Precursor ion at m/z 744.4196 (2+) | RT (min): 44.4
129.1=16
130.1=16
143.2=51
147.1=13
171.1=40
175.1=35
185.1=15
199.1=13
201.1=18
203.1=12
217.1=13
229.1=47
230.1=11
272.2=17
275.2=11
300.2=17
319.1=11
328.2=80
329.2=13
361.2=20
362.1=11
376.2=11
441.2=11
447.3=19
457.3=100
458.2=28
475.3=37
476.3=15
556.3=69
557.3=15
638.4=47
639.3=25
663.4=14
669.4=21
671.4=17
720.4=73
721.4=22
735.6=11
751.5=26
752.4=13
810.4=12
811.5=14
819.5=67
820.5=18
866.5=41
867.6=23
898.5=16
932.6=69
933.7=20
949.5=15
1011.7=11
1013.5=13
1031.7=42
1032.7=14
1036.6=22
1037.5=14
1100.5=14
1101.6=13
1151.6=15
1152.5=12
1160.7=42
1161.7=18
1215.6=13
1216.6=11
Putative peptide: [Formyl]-TVVEVLVGTDATKK - 90%
Formula: C65H114N16O23 | Theoretical neutral mass: 1486.8243 Da | Matched intensity: 55% | Cleavages seen: 11 of 13 | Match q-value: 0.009 | Protein: SLH domain-containing protein (Ccel_3398, B8I1Q1) | Location: 200-213 | Protein's organism: Ruminiclostridium cellulolyticum | Neutral mass: 1486.825 Da
Peaks accounted for: y(1)-H2O at 129.1; y(1) at 147.1; a(2) at 201.1; b(2) at 229.1; y(2) at 275.2; a(3) at 300.2; b(3) at 328.2; y(3) at 376.2; y(4) at 447.3; b(4) at 457.3; b(4) isotope at 458.2; b(5) at 556.3; b(5) isotope at 557.3; y(6) at 663.4; b(6) at 669.4; y(7) at 720.4; y(7) isotope at 721.4; parent-H2O++ at 735.6; y(8) at 819.5; y(8) isotope at 820.5; y(9) at 932.6; y(9) isotope at 933.7; y(10) at 1031.7; y(10) isotope at 1032.7; y(11) at 1160.7; y(11) isotope at 1161.7

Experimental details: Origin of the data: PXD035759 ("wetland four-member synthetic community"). The sample: organism: Ruminiclostridium cellulolyticum + Desulfovibrio vulgaris + Methanospirillum hungatei + Methanosaeta concilii; strain: H10 + Hildenborough + JF-1 + GP6; material: cells (quad-culture cell pellet); medium: modified VM medium with 10 g/L cellulose. The digestion used trypsin. Note that the data were acquired on LTQ Orbitrap Elite with HCD fragmentation. Fragment m/z values are accurate only to about 0.5.